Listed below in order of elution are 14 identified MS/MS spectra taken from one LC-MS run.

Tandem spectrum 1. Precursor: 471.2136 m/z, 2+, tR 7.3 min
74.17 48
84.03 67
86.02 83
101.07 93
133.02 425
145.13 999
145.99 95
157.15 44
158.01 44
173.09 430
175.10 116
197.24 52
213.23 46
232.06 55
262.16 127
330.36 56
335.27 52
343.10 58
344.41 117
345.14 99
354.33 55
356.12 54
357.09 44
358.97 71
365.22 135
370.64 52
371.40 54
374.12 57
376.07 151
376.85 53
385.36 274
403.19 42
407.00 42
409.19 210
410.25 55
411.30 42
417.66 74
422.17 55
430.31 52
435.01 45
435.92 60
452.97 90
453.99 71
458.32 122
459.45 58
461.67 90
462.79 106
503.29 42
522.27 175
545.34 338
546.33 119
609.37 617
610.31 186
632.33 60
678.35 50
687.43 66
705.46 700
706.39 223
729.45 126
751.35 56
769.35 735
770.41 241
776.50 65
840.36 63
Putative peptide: TAC[Carbamidomethyl]SLM[Oxidation]SR
Estimated confidence: 0.99
PTMs: carbamidomethylation on C3 and oxidation on M6; Precursor error: +2.1 ppm
What each peak is: 74.17: a1, 86.02: imm. L/I, 145.13: a2, 157.15: y1-H2O, 173.09: b2, 175.10: y1, 262.16: y2, 385.36: y6^2, 409.19: y3, 410.25: y3 iso1, 522.27: y4, 609.37: y5, 610.31: y5 iso1, 751.35: y6-H2O, 769.35: y6, 770.41: y6 iso1, 840.36: y7

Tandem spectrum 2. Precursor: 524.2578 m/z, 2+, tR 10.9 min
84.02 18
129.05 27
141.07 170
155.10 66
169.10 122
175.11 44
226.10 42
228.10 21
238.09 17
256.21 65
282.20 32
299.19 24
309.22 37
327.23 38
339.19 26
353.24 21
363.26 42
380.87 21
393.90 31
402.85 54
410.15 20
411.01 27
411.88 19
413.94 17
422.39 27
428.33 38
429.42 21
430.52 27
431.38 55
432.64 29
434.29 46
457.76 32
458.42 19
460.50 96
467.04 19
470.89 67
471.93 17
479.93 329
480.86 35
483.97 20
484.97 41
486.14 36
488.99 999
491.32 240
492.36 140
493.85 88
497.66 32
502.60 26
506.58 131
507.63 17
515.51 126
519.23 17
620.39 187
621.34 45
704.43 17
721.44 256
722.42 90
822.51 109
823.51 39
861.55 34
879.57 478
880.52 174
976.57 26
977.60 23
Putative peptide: APGTTEGASTR
Estimated confidence: 0.99
PTMs: none; Precursor error: +1.7 ppm
What each peak is: 141.07: a2, 169.10: b2, 175.11: y1, 226.10: b3, 299.19: a4, 309.22: b4-H2O, 327.23: b4, 363.26: y3, 428.33: b5, 434.29: y4, 479.93: y10-H2O^2, 488.99: y10^2, 491.32: y5, 515.51: p-H2O^2, 620.39: y6, 621.34: y6 iso1, 721.44: y7, 722.42: y7 iso1, 822.51: y8, 823.51: y8 iso1, 861.55: y9-H2O, 879.57: y9, 880.52: y9 iso1, 976.57: y10

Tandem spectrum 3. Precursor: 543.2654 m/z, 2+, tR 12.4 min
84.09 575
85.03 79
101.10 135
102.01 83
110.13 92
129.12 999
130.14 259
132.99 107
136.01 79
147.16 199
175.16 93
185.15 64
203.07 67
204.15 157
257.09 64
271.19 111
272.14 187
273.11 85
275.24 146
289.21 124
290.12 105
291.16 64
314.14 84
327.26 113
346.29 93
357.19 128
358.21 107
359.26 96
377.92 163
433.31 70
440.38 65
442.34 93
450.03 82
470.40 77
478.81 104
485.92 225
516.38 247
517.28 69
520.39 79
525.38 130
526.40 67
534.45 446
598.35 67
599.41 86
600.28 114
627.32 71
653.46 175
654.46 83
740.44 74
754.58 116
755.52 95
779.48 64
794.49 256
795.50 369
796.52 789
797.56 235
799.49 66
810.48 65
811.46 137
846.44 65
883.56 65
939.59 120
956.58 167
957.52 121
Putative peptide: DSETHGLAAGK
Estimated confidence: 0.99
PTMs: none; Precursor error: +1.2 ppm
What each peak is: 110.13: imm. H, 129.12: y1-H2O, 147.16: y1, 175.16: a2, 185.15: b2-H2O, 203.07: b2, 204.15: y2, 275.24: y3, 314.14: b3-H2O, 327.26: y7^2, 346.29: y4, 377.92: y8^2, 433.31: b4, 442.34: y5-NH3 or y9^2, 470.40: b10^2, 485.92: y10^2, 516.38: y6, 517.28: y6 iso1, 534.45: p-H2O^2, 627.32: b6, 653.46: y7, 654.46: y7 iso1, 740.44: b7, 754.58: y8, 811.46: b8, 883.56: y9, 939.59: b10

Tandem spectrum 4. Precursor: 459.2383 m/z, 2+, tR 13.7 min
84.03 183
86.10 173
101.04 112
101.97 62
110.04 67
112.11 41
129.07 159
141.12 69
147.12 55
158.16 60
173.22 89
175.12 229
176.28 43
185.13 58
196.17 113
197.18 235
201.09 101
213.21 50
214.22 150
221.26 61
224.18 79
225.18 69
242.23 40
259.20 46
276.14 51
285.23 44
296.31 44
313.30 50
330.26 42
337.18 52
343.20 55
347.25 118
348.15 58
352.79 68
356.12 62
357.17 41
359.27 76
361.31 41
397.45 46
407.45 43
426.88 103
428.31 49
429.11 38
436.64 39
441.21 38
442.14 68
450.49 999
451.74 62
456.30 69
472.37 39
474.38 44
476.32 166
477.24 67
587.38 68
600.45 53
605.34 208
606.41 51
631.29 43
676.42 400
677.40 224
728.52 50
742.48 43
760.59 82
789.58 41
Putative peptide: QLAEEATR
Estimated confidence: 0.99
PTMs: none; Precursor error: +0.7 ppm
What each peak is: 86.10: imm. L/I, 101.04: a1, 158.16: y1-NH3, 175.12: y1, 214.22: a2, 224.18: b2-H2O, 242.23: b2, 259.20: y2-NH3, 276.14: y2, 285.23: a3, 313.30: b3, 330.26: y3-NH3, 347.25: y3, 450.49: p-H2O^2, 476.32: y4, 477.24: y4 iso1, 587.38: y5-H2O, 605.34: y5, 606.41: y5 iso1, 676.42: y6, 677.40: y6 iso1

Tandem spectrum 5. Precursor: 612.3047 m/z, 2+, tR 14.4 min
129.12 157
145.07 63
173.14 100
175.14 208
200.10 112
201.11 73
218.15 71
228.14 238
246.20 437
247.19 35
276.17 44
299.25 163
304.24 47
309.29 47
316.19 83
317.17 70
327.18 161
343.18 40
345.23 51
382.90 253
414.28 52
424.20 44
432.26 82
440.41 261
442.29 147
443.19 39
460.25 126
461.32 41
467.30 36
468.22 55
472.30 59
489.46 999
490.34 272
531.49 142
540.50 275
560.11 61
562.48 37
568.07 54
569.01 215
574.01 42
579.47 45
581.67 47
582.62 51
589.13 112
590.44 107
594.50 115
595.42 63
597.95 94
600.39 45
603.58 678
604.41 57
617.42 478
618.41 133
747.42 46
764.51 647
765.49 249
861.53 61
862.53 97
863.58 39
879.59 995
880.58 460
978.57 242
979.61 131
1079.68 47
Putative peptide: SGTVDFKGQER
Estimated confidence: 0.99
PTMs: none; Precursor error: +0.5 ppm
What each peak is: 145.07: b2, 175.14: y1, 218.15: a3, 228.14: b3-H2O, 246.20: b3, 304.24: y2, 309.29: y5^2, 327.18: b4-H2O, 345.23: b4, 382.90: y6^2, 414.28: y3-H2O, 432.26: y3, 440.41: y7^2, 442.29: b5-H2O, 443.19: b5-H2O iso1, 460.25: b5, 461.32: b5 iso1, 472.30: y4-NH3, 489.46: y4, 490.34: y4 iso1, 531.49: y9-H2O^2, 540.50: y9^2, 569.01: y10^2, 600.39: y5-NH3, 603.58: p-H2O^2, 617.42: y5, 618.41: y5 iso1, 747.42: y6-NH3, 764.51: y6, 765.49: y6 iso1, 861.53: y7-H2O, 862.53: y7-NH3, 863.58: y7-NH3 iso1, 879.59: y7, 880.58: y7 iso1, 978.57: y8, 979.61: y8 iso1, 1079.68: y9

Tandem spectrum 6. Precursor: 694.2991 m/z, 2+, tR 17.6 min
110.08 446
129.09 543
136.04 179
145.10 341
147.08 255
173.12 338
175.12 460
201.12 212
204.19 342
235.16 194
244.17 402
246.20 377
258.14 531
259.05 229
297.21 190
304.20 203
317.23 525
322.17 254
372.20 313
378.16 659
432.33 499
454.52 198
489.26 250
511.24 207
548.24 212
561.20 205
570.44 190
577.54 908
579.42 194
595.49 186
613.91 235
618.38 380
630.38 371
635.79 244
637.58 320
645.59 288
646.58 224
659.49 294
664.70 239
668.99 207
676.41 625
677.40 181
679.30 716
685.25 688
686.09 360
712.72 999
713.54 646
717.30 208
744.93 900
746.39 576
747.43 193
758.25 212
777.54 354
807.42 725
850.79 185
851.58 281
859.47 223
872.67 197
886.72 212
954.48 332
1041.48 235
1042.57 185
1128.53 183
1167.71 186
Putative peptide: TASSSFGC[Carbamidomethyl]TGADAR
Estimated confidence: 0.99
PTMs: carbamidomethylation on C8; Precursor error: +0.2 ppm
What each peak is: 145.10: a2, 173.12: b2, 175.12: y1, 246.20: y2, 432.33: y4, 489.26: y5, 685.25: p-H2O^2, 807.42: y8, 954.48: y9, 1041.48: y10, 1042.57: y10 iso1, 1128.53: y11

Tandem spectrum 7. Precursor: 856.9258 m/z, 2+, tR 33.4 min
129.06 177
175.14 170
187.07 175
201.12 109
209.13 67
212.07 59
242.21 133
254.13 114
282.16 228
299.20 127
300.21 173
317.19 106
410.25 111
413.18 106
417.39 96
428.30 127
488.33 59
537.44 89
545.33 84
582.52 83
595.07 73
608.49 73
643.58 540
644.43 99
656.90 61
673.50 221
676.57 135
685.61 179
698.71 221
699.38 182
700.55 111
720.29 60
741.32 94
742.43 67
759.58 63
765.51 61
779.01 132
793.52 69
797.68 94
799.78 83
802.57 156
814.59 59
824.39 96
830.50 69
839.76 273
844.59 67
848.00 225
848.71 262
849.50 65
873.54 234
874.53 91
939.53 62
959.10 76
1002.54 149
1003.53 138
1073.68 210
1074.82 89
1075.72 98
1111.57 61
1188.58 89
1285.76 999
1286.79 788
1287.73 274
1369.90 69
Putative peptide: EGLQPDAEAEGAKIER
Estimated confidence: 0.99
PTMs: none; Precursor error: -0.4 ppm
What each peak is: 175.14: y1, 187.07: b2, 282.16: b3-H2O, 300.21: b3, 410.25: b4-H2O, 417.39: y3, 428.30: b4, 537.44: y10^2, 545.33: y4, 595.07: y11^2, 643.58: y12^2, 673.50: y6, 802.57: y7, 848.00: p-H2O^2, 873.54: y8, 874.53: y8 iso1, 1002.54: y9, 1073.68: y10, 1074.82: y10 iso1, 1188.58: y11, 1285.76: y12, 1286.79: y12 iso1

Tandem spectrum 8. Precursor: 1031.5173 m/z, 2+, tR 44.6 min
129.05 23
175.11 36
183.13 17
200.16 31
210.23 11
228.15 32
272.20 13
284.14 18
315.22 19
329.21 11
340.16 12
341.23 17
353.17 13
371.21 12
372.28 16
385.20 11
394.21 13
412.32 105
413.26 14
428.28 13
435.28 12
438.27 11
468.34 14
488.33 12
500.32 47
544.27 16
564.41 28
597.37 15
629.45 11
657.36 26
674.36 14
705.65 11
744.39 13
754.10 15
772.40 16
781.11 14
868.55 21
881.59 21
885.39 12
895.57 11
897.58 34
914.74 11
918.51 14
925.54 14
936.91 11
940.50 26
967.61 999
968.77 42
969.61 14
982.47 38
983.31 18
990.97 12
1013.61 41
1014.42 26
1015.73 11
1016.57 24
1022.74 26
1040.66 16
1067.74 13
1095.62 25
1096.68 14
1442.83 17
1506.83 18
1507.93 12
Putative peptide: QVISQPLDNEM[Oxidation]EHIPPAK
Estimated confidence: 0.99
PTMs: oxidation on M11; Precursor error: -0.0 ppm
What each peak is: 129.05: y1-H2O, 228.15: b2, 412.32: y4, 413.26: y4 iso1, 881.59: b8, 967.61: y17^2, 1022.74: p-H2O^2

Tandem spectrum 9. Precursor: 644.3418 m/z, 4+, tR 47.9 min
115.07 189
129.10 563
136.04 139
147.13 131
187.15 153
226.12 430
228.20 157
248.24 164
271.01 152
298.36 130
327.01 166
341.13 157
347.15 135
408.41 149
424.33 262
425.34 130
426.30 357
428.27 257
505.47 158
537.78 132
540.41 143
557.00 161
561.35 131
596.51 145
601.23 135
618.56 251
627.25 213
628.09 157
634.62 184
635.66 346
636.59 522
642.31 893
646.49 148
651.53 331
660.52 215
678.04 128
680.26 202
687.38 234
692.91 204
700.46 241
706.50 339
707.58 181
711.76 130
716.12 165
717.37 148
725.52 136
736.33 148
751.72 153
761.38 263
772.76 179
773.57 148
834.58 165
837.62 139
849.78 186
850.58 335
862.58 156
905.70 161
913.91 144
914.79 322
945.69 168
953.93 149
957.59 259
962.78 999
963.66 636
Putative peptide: KVPTPQPQDTYQEVEKPVYVTK
Estimated confidence: 0.99
PTMs: none; Precursor error: +0.1 ppm
What each peak is: 129.10: y1-H2O, 136.04: imm. Y, 147.13: y1, 228.20: b2, 248.24: y2, 347.15: y3, 408.41: b4-H2O, 426.30: b4, 505.47: b5-H2O, 596.51: y10^2, 642.31: y16^3, 651.53: b6, 660.52: y11^2, 706.50: y6, 707.58: y6 iso1, 717.37: y18^3, 834.58: y7, 913.91: y15^2, 945.69: y8-H2O, 962.78: y16^2

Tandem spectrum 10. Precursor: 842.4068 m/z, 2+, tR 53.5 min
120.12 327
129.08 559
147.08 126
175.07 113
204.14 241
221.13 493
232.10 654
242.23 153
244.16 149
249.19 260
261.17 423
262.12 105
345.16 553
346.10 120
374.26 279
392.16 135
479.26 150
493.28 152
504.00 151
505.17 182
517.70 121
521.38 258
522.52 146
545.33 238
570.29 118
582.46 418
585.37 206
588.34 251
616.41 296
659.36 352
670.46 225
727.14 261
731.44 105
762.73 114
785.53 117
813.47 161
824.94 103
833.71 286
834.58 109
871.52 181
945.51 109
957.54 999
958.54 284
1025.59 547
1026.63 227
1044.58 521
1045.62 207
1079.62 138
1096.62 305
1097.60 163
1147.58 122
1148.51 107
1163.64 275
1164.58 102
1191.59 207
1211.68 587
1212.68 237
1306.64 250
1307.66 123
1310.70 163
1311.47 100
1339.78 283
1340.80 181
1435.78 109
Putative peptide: C[Carbamidomethyl]ALKDAPDYEFLNK
Estimated confidence: 0.99
PTMs: carbamidomethylation on C1; Precursor error: +1.0 ppm
What each peak is: 120.12: imm. F, 129.08: y1-H2O, 147.08: y1, 204.14: a2, 232.10: b2, 244.16: y2-NH3, 261.17: y2, 345.16: b3, 374.26: y3, 521.38: y4, 570.29: b5-H2O, 582.46: b10^2, 588.34: b5, 659.36: b6, 670.46: y11^2, 727.14: y12^2, 762.73: y13^2, 813.47: y6, 833.71: p-H2O^2, 871.52: b8, 1025.59: y8, 1026.63: y8 iso1, 1096.62: y9, 1097.60: y9 iso1, 1163.64: b10, 1164.58: b10 iso1, 1211.68: y10, 1212.68: y10 iso1, 1310.70: b11, 1339.78: y11, 1340.80: y11 iso1, 1435.78: y12-NH3

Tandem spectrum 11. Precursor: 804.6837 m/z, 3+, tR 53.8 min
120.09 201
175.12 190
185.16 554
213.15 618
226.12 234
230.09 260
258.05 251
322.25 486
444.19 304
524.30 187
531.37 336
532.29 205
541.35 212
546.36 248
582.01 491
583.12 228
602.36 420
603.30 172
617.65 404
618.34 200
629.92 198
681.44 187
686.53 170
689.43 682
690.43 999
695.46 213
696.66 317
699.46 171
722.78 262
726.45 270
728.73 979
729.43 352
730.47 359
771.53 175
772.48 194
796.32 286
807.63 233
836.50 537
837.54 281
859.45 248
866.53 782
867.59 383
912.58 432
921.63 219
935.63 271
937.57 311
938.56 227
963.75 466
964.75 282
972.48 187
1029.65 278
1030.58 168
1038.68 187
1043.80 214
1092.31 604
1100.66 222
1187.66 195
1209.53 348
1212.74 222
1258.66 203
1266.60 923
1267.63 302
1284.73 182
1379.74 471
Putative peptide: NDPC[Carbamidomethyl]GPETAVIQC[Carbamidomethyl]YSHGTSYR
Estimated confidence: 0.99
PTMs: carbamidomethylation on C4 and carbamidomethylation on C13; Precursor error: +0.9 ppm
What each peak is: 175.12: y1, 213.15: y3^2 or b2-NH3, 230.09: b2, 629.92: y10^2, 686.53: y11^2, 728.73: y19^3, 771.53: y13^2, 963.75: y17^2, 1043.80: y18^2, 1092.31: y19^2, 1258.66: y10

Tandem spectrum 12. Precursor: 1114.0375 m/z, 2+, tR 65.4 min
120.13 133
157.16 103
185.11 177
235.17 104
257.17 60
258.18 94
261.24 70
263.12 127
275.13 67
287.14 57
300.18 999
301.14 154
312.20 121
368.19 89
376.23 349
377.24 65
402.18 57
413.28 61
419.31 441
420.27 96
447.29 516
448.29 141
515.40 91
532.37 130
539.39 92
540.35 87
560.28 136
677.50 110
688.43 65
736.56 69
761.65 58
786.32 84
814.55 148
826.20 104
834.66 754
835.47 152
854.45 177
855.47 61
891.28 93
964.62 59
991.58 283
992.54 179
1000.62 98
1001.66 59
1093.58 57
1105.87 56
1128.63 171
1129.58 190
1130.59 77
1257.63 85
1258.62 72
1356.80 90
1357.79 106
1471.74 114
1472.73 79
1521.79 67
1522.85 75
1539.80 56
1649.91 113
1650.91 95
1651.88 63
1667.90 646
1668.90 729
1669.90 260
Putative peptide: ALDFLPVDVEHHGEEYTQK
Estimated confidence: 0.99
PTMs: none; Precursor error: +0.5 ppm
What each peak is: 120.13: imm. F, 157.16: a2, 185.11: b2, 257.17: y2-H2O, 258.18: y2-NH3, 275.13: y2, 300.18: b3, 376.23: y3, 377.24: y3 iso1, 419.31: a4, 447.29: b4, 448.29: b4 iso1, 532.37: a5, 539.39: y4, 560.28: b5, 736.56: y12^2, 786.32: y13^2, 834.66: y14^2, 854.45: y7, 855.47: y7 iso1, 891.28: y15^2, 964.62: y16^2, 991.58: y8, 992.54: y8 iso1, 1128.63: y9, 1257.63: y10, 1258.62: y10 iso1, 1356.80: y11, 1471.74: y12, 1472.73: y12 iso1, 1649.91: y14-H2O, 1650.91: y14-H2O iso1, 1667.90: y14, 1668.90: y14 iso1

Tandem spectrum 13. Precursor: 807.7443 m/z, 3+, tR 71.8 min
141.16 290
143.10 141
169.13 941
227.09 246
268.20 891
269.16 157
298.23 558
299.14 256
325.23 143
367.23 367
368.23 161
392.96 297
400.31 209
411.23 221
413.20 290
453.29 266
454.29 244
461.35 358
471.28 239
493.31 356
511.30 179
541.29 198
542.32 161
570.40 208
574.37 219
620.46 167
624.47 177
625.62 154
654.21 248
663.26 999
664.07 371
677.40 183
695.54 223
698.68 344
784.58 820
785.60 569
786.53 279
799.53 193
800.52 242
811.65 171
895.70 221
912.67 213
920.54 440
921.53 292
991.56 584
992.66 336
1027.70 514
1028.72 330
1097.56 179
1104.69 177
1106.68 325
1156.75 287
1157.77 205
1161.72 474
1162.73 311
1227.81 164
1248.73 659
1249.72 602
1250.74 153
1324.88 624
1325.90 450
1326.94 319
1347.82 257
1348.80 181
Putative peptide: AVQTAVDDPEAPAEDQPLLGGSLK
Estimated confidence: 0.99
PTMs: none; Precursor error: +1.6 ppm
What each peak is: 143.10: a2, 392.96: y8^2, 400.31: b4, 453.29: b5-H2O, 461.35: y5, 471.28: b5, 570.40: b6, 574.37: y6, 624.47: b13-H2O^2, 663.26: y13^2, 698.68: y14^2, 784.58: y8, 800.52: b8, 811.65: y16^2, 895.70: y9-NH3, 912.67: y9, 1027.70: y10, 1028.72: y10 iso1, 1097.56: b11, 1156.75: y11, 1157.77: y11 iso1, 1227.81: y12, 1324.88: y13, 1325.90: y13 iso1

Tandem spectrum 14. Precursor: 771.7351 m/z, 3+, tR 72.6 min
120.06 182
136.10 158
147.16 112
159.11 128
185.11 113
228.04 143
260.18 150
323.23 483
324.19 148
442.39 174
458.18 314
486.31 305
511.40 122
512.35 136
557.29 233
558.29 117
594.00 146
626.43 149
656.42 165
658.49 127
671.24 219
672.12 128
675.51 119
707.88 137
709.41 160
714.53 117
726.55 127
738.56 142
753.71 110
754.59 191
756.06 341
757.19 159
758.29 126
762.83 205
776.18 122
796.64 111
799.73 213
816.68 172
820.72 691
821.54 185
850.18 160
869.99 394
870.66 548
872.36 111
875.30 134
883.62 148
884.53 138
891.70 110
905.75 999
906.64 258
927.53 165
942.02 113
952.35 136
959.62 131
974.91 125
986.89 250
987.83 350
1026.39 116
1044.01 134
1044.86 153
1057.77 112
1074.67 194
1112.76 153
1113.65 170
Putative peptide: EPNYAVEC[Carbamidomethyl]RPLTPQAVDLLK
Estimated confidence: 0.99
PTMs: carbamidomethylation on C8; Precursor error: +0.0 ppm
What each peak is: 136.10: imm. Y, 147.16: y1, 260.18: y2, 323.23: b3-H2O, 442.39: y8^2, 486.31: b4-H2O, 557.29: b5-H2O, 656.42: b11-H2O^2 or b6-H2O, 658.49: y6, 756.06: y13^2, 820.72: y14^2, 869.99: y15^2, 883.62: y8, 905.75: y16^2, 986.89: y17^2, 1044.01: y18^2

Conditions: Sample from Toxoplasma gondii. Digestion: trypsin. Data acquired on Orbitrap Eclipse. Fragment tolerance: 0.5 m/z.